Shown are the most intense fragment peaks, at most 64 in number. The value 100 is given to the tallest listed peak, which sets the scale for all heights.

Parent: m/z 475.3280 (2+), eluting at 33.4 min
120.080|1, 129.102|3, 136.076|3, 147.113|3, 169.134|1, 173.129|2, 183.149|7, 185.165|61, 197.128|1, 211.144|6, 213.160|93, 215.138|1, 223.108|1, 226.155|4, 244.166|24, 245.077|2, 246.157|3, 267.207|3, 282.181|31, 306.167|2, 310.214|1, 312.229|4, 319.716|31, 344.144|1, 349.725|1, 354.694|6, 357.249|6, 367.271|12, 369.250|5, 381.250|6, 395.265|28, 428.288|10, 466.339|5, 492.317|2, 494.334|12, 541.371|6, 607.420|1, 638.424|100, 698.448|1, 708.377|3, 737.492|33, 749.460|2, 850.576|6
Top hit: VLVPIALPK
Est. probability: 99%
Theoretical neutral mass: 948.6372 Da; Intensity explained: 88%; Backbone bonds with an ion: 8 of 8; Species: Cellulophaga lytica; Precursor neutral mass: 948.641 Da; Residues whose order the peaks leave open: none
Interpreted peaks: y1 147.113 | y2 244.166 | y3 357.249 | y4 428.288 | y5 541.371 | y6 638.424 | y6++ 319.716 | y7 737.492 | y7++ 369.250 | y8 850.576 | b2 213.160 | b3 312.229 | y1-H2O 129.102 | y2-H2O 226.155 | a2 185.165 | VP-CO internal 169.134 | PI-CO internal 183.149 | VP internal 197.128 | PI internal 211.144 | PIA internal 282.181 | LVP internal 310.214 | VPIA internal 381.250 | PIAL internal 395.265 | PIALP internal 492.317

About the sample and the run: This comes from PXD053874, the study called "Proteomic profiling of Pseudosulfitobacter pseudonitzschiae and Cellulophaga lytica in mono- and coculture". Species listed for the study: Cellulophaga lytica and Pseudosulfitobacter pseudonitzschiae. The sample: material: cells from agar colonies; medium: RMAR agar (1.2% agar). The peptides come from proteins digested with trypsin. MS/MS on Orbitrap Exploris 480, fragmentation by HCD.